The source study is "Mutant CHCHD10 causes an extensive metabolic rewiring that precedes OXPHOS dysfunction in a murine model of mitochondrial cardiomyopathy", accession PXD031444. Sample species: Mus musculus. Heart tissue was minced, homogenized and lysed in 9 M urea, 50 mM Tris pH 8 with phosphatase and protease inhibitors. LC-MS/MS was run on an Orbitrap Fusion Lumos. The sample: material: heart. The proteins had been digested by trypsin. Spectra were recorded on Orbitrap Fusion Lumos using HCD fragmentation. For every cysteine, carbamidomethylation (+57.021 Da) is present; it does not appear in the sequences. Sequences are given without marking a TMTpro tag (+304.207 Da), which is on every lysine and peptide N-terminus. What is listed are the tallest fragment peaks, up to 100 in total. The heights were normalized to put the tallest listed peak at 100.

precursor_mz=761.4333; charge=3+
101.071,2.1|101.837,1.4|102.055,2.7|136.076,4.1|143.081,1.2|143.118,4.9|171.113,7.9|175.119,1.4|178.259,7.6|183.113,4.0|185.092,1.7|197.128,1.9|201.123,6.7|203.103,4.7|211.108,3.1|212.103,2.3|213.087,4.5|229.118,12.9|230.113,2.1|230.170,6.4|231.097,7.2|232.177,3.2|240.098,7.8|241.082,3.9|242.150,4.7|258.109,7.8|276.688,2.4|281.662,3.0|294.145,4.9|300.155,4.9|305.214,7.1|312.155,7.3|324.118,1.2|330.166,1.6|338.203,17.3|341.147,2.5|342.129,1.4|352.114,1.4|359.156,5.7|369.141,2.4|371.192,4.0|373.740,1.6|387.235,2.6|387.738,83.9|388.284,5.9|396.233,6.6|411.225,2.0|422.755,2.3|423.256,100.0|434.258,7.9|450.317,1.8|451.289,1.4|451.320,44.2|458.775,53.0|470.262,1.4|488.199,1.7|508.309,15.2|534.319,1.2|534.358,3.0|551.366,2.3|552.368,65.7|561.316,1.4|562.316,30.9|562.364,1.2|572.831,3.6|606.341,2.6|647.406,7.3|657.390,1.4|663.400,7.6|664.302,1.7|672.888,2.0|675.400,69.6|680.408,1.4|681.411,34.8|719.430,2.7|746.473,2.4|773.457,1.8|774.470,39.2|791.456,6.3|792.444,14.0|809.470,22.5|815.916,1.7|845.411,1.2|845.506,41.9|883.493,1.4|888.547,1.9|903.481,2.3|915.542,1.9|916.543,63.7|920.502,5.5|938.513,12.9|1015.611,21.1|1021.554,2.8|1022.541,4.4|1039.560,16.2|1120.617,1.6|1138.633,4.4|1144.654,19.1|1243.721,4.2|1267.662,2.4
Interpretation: EQIVAAVEVTEQETK
Probability correct: 0.99
PTMs: only the fixed ones
Calculated monoisotopic mass: 2281.2662 Da
Precursor mass error: +5.2 ppm
Intensity explained: 65%
Bonds covered: 14 of 14
Order taken from the database: none
Labelled peaks:
mz,ion
101.071,immonium Q
102.055,immonium E
143.081,internal AA
143.118,internal VA-28
171.113,internal VA
183.113,internal VT-18
201.123,internal VT
203.103,internal TE-28
211.108,internal VE-18
213.087,internal TE-18
229.118,internal VE
230.113,internal EQ-28
231.097,internal TE
240.098,internal EQ-18
242.150,internal QI
258.109,internal EQ
276.688,y2(2+)
300.155,internal AVE
305.214,cleaved tag
312.155,internal EVT-18
330.166,internal EVT
341.147,internal TEQ-18
359.156,internal TEQ
371.192,internal AAVE
396.233,y4-18(2+)
434.258,b1
451.320,y1
488.199,internal TEQE
534.319,a2
534.358,y2-18
552.368,y2
562.316,b2
647.406,a3
657.390,b3-18
663.400,y3-18
675.400,b3
681.411,y3
746.473,a4
774.470,b4
791.456,y4-18
792.444,y4-17
809.470,y4
845.506,b5
888.547,a6
916.543,b6
920.502,y5-18
938.513,y5
1015.611,b7
1021.554,y6-18
1022.541,y6-17
1039.560,y6
1120.617,y7-18
1138.633,y7
1144.654,b8
1243.721,b9
1267.662,y8